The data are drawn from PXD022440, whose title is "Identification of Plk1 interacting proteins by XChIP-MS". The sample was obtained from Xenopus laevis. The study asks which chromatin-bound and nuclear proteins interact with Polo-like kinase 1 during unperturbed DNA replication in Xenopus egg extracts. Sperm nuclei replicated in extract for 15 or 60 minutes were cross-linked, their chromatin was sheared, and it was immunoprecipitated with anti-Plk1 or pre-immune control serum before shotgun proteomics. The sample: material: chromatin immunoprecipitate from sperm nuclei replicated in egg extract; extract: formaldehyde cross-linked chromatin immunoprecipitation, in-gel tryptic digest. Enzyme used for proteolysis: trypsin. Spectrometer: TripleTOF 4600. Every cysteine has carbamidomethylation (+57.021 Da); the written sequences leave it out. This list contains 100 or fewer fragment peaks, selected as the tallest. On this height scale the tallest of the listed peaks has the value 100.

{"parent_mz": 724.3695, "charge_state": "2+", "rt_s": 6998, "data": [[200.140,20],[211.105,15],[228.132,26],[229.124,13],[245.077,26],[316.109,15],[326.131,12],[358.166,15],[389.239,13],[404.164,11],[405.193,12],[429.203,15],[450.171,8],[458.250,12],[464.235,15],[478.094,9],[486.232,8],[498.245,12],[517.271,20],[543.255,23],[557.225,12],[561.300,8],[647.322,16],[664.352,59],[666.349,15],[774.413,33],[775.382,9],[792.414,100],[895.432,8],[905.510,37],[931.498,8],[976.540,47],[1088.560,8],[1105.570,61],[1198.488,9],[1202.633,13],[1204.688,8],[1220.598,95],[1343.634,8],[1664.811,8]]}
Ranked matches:
  NLDEAIQFINDR: 99%
Modifications: none
Error: +9.8 ppm
Explained intensity: 66%
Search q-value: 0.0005
Protein match: Aldehyde dehydrogenase (aldh3a2.S, Q6GR28)
Location: 344-355
Species: Xenopus laevis
Residues the ladder does not order: N1-L2, I9-R12
Ion assignments: 200.140 = a2, 211.105 = b2-NH3, 228.132 = b2, 245.077 = internal DE, 326.131 = b3-NH3, 358.166 = internal LDE, 429.203 = internal LDEA, 517.271 = y4, 543.255 = b5, 647.322 = y5-NH3, 664.352 = y5, 775.382 = y6-NH3, 792.414 = y6, 976.540 = y8, 1088.560 = y9-NH3, 1105.570 = y9, 1220.598 = y10